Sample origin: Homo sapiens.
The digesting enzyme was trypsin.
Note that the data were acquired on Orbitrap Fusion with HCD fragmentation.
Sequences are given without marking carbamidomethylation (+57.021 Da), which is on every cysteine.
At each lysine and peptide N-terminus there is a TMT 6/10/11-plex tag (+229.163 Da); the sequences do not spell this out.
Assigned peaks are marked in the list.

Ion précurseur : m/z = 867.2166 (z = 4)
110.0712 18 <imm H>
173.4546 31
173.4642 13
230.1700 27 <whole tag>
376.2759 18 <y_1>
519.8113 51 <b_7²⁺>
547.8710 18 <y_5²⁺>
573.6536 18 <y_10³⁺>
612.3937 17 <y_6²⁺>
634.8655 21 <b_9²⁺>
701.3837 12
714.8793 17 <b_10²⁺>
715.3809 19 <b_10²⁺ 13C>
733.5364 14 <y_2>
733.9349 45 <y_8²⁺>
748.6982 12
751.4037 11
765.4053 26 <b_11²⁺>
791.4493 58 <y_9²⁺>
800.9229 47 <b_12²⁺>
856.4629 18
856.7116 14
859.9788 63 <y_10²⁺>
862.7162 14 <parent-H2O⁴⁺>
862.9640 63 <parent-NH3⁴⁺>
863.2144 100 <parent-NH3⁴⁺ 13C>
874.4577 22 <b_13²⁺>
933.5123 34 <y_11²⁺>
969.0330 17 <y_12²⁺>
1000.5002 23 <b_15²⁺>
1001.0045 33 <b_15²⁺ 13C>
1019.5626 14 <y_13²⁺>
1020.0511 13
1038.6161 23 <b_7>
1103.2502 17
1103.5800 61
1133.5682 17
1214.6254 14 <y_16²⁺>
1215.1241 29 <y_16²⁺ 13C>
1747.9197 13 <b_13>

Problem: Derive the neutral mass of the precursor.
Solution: Mass (neutral) 3464.837 Da, computed as (m/z − 1.00728) × 4.

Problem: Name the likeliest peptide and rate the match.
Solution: LVRPEVDVMCTAFHDNEETFLKK
Confidence: 99%
Alternative assignments: none

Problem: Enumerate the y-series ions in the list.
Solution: y1, y2, y5, y6, y8, y9, y10, y11, y12, y13 and y16.